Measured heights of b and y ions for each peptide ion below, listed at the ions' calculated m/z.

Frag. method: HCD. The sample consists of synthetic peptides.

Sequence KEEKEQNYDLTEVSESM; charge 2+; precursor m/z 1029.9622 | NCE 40
150.058 [0.82] "y1"
237.090 [1.00] "y2"
258.145 [0.35] "b2"
387.187 [0.29] "b3"
515.282 [0.34] "b4"
582.762 [0.39] "b9^2"
644.325 [0.16] "b5"
772.384 [0.23] "b6"
886.427 [0.20] "b7"
1049.490 [0.14] "b8"
1164.517 [0.19] "b9"

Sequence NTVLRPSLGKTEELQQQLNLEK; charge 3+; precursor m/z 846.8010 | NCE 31
147.113 [0.64] "y1"
216.098 [0.64] "b2"
276.155 [0.36] "y2"
315.166 [0.29] "b3"
389.239 [0.29] "y3"
503.282 [0.50] "y4"
584.352 [1.00] "b5"
616.366 [0.29] "y5"
648.867 [0.21] "b12^2"
713.388 [0.21] "b13^2"
744.425 [0.21] "y6"
768.436 [0.14] "b7"
769.930 [0.21] "b14^2"
829.441 [0.21] "y14^2"
833.960 [0.21] "b15^2"
872.484 [0.43] "y7"
881.520 [0.36] "b8"
897.989 [0.21] "b16^2"
938.542 [0.36] "b9"
962.018 [0.14] "b17^2"
978.026 [0.07] "y17^2"
1000.542 [0.57] "y8"
1066.637 [0.36] "b10"
1075.582 [0.21] "b19^2"
1112.618 [0.21] "y19^2"
1113.626 [0.50] "y9"
1132.124 [0.14] "b20^2"
1162.153 [0.07] "y20^2"
1196.645 [0.07] "b21^2"
1242.669 [0.14] "y10"
1371.711 [0.07] "y11"
1472.759 [0.07] "y12"

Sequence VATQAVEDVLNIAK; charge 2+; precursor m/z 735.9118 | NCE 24
147.113 [0.14] "y1"
171.113 [0.40] "b2"
218.150 [0.47] "y2"
272.160 [0.25] "b3"
331.234 [0.16] "y3"
400.219 [0.37] "b4"
445.277 [0.46] "y4"
471.256 [0.74] "b5"
558.361 [0.27] "y5"
570.325 [0.33] "b6"
600.335 [0.22] "y11^2"
650.859 [0.80] "y12^2"
657.429 [0.16] "y6"
686.378 [0.06] "y13^2"
699.367 [0.08] "b7"
772.456 [0.35] "y7"
814.394 [0.06] "b8"
901.499 [1.00] "y8"
913.463 [0.07] "b9"
1000.567 [0.88] "y9"
1026.547 [0.06] "b10"
1071.604 [0.83] "y10"
1140.589 [0.04] "b11"
1199.663 [0.15] "y11"
1253.674 [0.08] "b12"
1300.711 [0.10] "y12"
1324.711 [0.02] "b13"
1371.748 [0.03] "y13"

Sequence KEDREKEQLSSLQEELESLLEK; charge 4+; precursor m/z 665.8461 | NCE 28
147.113 [0.12] "y1"
258.145 [0.12] "b2"
276.155 [0.18] "y2"
389.239 [0.19] "y3"
416.245 [0.09] "y7^2"
481.919 [0.08] "b12^3"
502.324 [0.11] "y4"
524.606 [0.33] "b13^3"
567.620 [0.29] "b14^3"
578.801 [0.09] "b9^2"
589.356 [0.55] "y5"
609.317 [0.05] "y10^2"
610.634 [0.34] "b15^3"
622.318 [0.13] "b10^2"
648.329 [0.16] "b16^3"
665.833 [0.80] "b11^2"
691.343 [0.05] "b17^3"
718.398 [0.88] "y6"
722.376 [0.96] "b12^2"
786.410 [0.92] "b6"
831.482 [0.62] "y7"
850.926 [0.73] "b14^2"
915.453 [1.00] "b7"
960.525 [0.27] "y8"
971.989 [0.12] "b16^2"
1089.567 [0.28] "y9"

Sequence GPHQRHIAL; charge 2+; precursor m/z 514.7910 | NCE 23
155.081 [0.03] "b2"
203.139 [0.03] "y2"
292.140 [0.06] "b3"
316.223 [0.03] "y3"
357.183 [0.11] "b6^2"
413.725 [0.72] "b7^2"
437.754 [1.00] "y7^2"
449.244 [0.97] "b8^2"
486.280 [0.05] "y8^2"
576.300 [0.05] "b5"
609.383 [0.04] "y5"
713.359 [0.15] "b6"
737.442 [0.14] "y6"
826.443 [0.04] "b7"
874.501 [0.05] "y7"

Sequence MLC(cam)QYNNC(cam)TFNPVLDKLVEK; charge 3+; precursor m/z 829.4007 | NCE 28
147.113 [0.13] "y1"
245.132 [0.47] "b2"
276.155 [0.23] "y2"
375.224 [0.17] "y3"
405.162 [0.40] "b3"
422.761 [0.02] "y7^2"
472.295 [0.02] "y8^2"
488.308 [0.13] "y4"
520.821 [0.50] "y9^2"
533.221 [0.19] "b4"
577.843 [0.17] "y10^2"
616.403 [0.23] "y5"
651.377 [0.10] "y11^2"
696.284 [0.14] "b5"
701.901 [0.09] "y12^2"
731.430 [0.21] "y6"
781.916 [0.17] "y13^2"
810.327 [0.08] "b6"
838.937 [0.22] "y14^2"
844.514 [0.42] "y7"
895.959 [0.56] "y15^2"
943.582 [0.12] "y8"
977.491 [0.90] "y16^2"
1040.635 [0.99] "y9"
1041.520 [0.38] "y17^2"
1084.401 [0.02] "b8"
1121.535 [1.00] "y18^2"
1154.678 [0.32] "y10"
1178.077 [0.11] "y19^2"
1185.449 [0.07] "b9"
1301.746 [0.13] "y11"
1402.794 [0.08] "y12"

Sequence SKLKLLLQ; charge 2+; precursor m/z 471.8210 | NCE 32
147.076 [1.00] "y1"
216.134 [0.22] "b2"
260.160 [0.24] "y2"
329.218 [0.10] "b3"
342.244 [0.03] "b6^2"
373.245 [0.02] "y3"
398.786 [0.01] "b7^2"
428.305 [0.04] "y7^2"
457.313 [0.05] "b4"
486.329 [0.02] "y4"
570.397 [0.13] "b5"
614.424 [0.12] "y5"
683.481 [0.21] "b6"
727.508 [0.28] "y6"
796.565 [0.22] "b7"

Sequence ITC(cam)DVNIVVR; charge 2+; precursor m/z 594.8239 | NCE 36
175.119 [0.23] "y1"
215.139 [0.16] "b2"
274.187 [0.12] "y2"
373.256 [0.25] "y3"
486.340 [0.17] "y4"
487.758 [0.01] "y8^2"
490.197 [0.03] "b4"
600.383 [0.56] "y5"
699.451 [0.61] "y6"
703.308 [0.02] "b6"
814.478 [0.76] "y7"
974.509 [1.00] "y8"
1075.556 [0.42] "y9"

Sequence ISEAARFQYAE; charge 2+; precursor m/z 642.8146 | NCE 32
148.060 [0.71] "y1"
201.123 [0.42] "b2"
219.098 [0.65] "y2"
330.166 [0.09] "b3"
382.161 [0.14] "y3"
401.203 [0.04] "b4"
452.238 [0.15] "b8^2"
533.769 [0.10] "b9^2"
628.341 [0.22] "b6"
775.410 [0.16] "b7"
813.389 [0.20] "y6"
884.426 [0.48] "y7"
903.468 [0.99] "b8"
955.463 [0.76] "y8"
1066.532 [0.51] "b9"
1084.506 [0.84] "y9"
1137.569 [0.17] "b10"
1171.538 [1.00] "y10"

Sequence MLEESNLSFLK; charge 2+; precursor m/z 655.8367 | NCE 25
147.113 [0.09] "y1"
245.132 [0.53] "b2"
260.197 [0.06] "y2"
374.174 [0.16] "b3"
404.732 [0.01] "y7^2"
407.265 [0.07] "y3"
494.297 [0.14] "y4"
503.217 [0.06] "b4"
533.774 [0.04] "y9^2"
590.249 [0.01] "b5"
590.316 [0.10] "y10^2"
607.381 [0.05] "y5"
721.424 [0.08] "y6"
808.456 [0.27] "y7"
817.376 [0.02] "b7"
937.499 [0.37] "y8"
1066.542 [1.00] "y9"
1164.561 [0.01] "b10"
1179.626 [0.17] "y10"

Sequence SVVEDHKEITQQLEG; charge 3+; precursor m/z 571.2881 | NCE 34
187.108 [1.00] "b2"
205.082 [0.20] "y2"
286.176 [0.14] "b3"
318.166 [0.04] "y3"
398.203 [0.03] "b7^2"
415.219 [0.06] "b4"
462.725 [0.06] "b8^2"
530.246 [0.03] "b5"
569.791 [0.08] "b10^2"
574.283 [0.07] "y5"
633.820 [0.28] "b11^2"
667.305 [0.10] "b6"
697.849 [0.27] "b12^2"
754.391 [0.04] "b13^2"
795.400 [0.06] "b7"
924.442 [0.11] "b8"
1037.526 [0.15] "b9"